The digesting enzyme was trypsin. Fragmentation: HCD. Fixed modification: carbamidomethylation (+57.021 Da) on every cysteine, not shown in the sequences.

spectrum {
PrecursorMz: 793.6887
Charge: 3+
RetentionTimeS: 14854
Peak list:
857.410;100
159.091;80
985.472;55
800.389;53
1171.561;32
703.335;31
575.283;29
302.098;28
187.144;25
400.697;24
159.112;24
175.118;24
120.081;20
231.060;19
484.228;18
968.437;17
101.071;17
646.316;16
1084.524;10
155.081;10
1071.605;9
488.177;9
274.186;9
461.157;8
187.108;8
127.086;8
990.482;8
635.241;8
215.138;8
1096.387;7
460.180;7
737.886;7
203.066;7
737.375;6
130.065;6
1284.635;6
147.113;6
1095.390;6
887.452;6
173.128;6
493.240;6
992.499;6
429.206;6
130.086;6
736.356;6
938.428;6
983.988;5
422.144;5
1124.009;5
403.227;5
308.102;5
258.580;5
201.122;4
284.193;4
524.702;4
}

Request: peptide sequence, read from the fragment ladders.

Given a precursor m/z of 793.6887 and a charge of 3+, the neutral mass equals 2378.044 Da.

Stepping through the y ions from the C-terminus, beginning from water plus a proton (19.018):
y1 175.118: +156.100 = R
y2 274.186: +99.068 = V
y3 403.227: +129.041 = E
y5 575.283: +172.056 = a mass that would fit D + G
y6 646.316: +71.033 = A
y7 703.335: +57.019 = G
y8 800.389: +97.054 = P
y9 857.410: +57.021 = G
y10 985.472: +128.062 = Q
y11 1084.524: +99.052 = V
y12 1171.561: +87.037 = S
y13 1284.635: +113.074 = L/I
From the end of the y ladder to the whole peptide (MH+): 1094.42 = unidentified residues

The b ladder begins at 1.007 (a proton) and is read from the N-terminus:
b2 231.060: +230.053 = tentatively D + D
b3 302.098: +71.038 = A
b4 488.177: +186.079 = W
b5 635.241: +147.064 = F
b? 1095.390: +460.149 = unidentified residues

Sequence with mass gaps: {230.053}AWF{460.149}LSVQGPGA{172.056}EVR. Any L could be I.

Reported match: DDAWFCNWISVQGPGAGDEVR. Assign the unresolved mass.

DD weighs 230.054, for the gap of 230.053.
C(cam)NW weighs 460.153, for the gap of 460.149.
GD weighs 172.048, for the gap of 172.056.
Calculated mass 2378.039 Da; observed 2378.044 Da.

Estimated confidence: 0.99
Annotated peaks: 101.071 (imm. Q), 120.081 (imm. F), 127.086 (int(GP-CO)), 155.081 (int(GP)), 159.091 (imm. W), 159.112 (int(SV-CO)), 173.128 (int(IS-CO)), 175.118 (y1), 187.108 (int(SV)), 201.122 (int(IS)), 203.066 (a2), 231.060 (b2), 274.186 (y2), 302.098 (b3), 400.697 (y8++), 403.227 (y3), 429.206 (y9++), 460.180 (a4), 461.157 (int(CNW)), 484.228 (y10-H2O++), 488.177 (b4), 493.240 (y10++), 575.283 (y5), 635.241 (b5), 646.316 (y6), 703.335 (y7), 800.389 (y8), 857.410 (y9), 968.437 (y10-NH3), 985.472 (y10), 1084.524 (y11), 1095.390 (b8), 1096.387 (b8 M+1), 1124.009 (y20-NH3++), 1171.561 (y12), 1284.635 (y13)